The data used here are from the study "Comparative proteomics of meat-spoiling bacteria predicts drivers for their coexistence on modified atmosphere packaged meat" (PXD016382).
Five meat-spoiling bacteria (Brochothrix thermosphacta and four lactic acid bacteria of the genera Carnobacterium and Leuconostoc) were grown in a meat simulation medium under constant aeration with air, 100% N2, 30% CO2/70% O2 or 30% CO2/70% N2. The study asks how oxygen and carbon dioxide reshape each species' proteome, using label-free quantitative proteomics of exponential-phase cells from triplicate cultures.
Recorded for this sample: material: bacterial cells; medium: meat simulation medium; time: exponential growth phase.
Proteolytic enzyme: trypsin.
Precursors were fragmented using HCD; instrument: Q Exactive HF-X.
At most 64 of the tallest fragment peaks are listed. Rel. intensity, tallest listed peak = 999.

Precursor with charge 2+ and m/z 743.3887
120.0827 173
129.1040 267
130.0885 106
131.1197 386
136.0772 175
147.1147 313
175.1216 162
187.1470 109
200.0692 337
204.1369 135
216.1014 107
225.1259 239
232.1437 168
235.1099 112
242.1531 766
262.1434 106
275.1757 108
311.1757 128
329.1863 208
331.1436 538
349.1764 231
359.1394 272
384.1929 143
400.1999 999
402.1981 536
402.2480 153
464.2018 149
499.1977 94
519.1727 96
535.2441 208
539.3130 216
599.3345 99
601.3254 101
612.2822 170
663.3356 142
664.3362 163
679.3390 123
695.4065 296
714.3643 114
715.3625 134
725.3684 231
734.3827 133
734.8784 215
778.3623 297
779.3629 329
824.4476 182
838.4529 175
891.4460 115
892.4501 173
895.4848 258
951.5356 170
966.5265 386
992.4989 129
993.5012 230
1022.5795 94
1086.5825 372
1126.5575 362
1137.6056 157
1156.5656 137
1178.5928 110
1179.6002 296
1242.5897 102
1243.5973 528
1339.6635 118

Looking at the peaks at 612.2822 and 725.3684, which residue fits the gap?
The peaks are 113.0862 apart, matching leucine or isoleucine (L/I) with residue mass 113.0841.

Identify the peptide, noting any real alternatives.
RAGDPDILIAN(+0.98)SDK (very high, 99%)

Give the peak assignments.
y1-H2O at 129.1040 | y1-NH3 at 130.0885 | y1 at 147.1147 | y2 at 262.1434 | y3 at 349.1764 | b4 at 400.1999 | y4 at 464.2018 | y5 at 535.2441 | b6 at 612.2822 | b7 at 725.3684 | prec-H2O(2+) at 734.3827 | prec-NH3(2+) at 734.8784 | b8 at 838.4529 | b9 at 951.5356 | b10 at 1022.5795 | y10 at 1086.5825 | b11 at 1137.6056 | b13 at 1339.6635

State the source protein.
UDP-glucose 4-epimerase (galE, A0AB35G1G7, Leuconostoc gelidum), residues 282 to 295 (not unique: other genes encoding it, 2).

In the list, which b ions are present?
b4, b6, b7, b8, b9, b10, b11 and b13.